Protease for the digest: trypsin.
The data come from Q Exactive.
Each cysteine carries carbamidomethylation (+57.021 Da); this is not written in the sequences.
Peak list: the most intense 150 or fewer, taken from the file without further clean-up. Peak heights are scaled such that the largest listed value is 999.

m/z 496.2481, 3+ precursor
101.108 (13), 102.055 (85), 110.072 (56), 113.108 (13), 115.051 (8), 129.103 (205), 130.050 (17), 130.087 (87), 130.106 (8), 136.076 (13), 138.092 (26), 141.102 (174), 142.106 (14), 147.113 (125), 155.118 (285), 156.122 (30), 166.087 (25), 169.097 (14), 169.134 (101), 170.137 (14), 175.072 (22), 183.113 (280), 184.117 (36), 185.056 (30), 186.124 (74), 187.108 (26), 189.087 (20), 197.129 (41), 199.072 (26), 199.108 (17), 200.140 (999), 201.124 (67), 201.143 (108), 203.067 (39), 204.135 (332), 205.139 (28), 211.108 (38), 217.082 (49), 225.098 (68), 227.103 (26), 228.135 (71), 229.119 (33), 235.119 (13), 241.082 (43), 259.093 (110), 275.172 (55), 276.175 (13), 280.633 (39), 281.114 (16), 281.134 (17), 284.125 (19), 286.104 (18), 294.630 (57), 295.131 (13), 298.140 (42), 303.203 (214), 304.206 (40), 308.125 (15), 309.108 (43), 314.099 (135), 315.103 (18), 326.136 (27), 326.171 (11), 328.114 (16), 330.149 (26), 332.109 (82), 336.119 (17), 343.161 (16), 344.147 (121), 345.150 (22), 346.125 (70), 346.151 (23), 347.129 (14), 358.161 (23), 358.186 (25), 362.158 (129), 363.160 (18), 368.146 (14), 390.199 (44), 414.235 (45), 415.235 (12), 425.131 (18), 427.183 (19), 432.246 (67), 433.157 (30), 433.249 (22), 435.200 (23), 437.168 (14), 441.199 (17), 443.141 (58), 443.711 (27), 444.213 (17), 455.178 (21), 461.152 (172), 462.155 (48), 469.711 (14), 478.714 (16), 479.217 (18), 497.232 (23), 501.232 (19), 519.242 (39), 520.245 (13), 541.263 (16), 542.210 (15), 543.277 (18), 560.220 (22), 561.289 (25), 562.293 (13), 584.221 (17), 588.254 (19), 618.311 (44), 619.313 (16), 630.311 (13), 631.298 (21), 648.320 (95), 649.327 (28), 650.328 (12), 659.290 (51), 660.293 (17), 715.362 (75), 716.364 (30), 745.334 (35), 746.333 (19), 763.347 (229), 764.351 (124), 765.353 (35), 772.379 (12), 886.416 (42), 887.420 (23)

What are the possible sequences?
SHHPEALPVEDGAK
Match probability: 98%
Close rivals: none

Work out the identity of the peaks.
101.11 -> Imm-K | 102.06 -> Imm-E | 110.07 -> Imm-H | 129.10 -> y1-H2O | 130.09 -> y1-NH3 | 130.11 -> y1-H2O isotope | 138.09 -> y3²⁺ | 147.11 -> y1 | 200.14 -> y2-H2O | 201.12 -> y2-NH3 | 201.14 -> y2-H2O isotope | 225.10 -> b2 | 275.17 -> y3 | 276.18 -> y3 isotope | 294.63 -> b5²⁺ | 295.13 -> b5²⁺ isotope | 330.15 -> b6²⁺ | 344.15 -> b3-H2O | 345.15 -> b3-H2O isotope | 358.19 -> y7²⁺ | 362.16 -> b3 | 363.16 -> b3 isotope | 390.20 -> y4 | 441.20 -> b4-H2O | 501.23 -> y5-H2O | 519.24 -> y5 | 520.25 -> y5 isotope | 588.25 -> b5 | 618.31 -> y6 | 619.31 -> y6 isotope | 631.30 -> a6 | 659.29 -> b6 | 660.29 -> b6 isotope | 715.36 -> y7 | 716.36 -> y7 isotope | 772.38 -> b7
Probable co-eluting peptide: NIDSEEVGK [z=2] - 204.14 -> y2 | 228.14 -> b2 | 303.20 -> y3 | 343.16 -> b3 | 432.25 -> y4 | 561.29 -> y5 | 648.32 -> y6 | 763.35 -> y7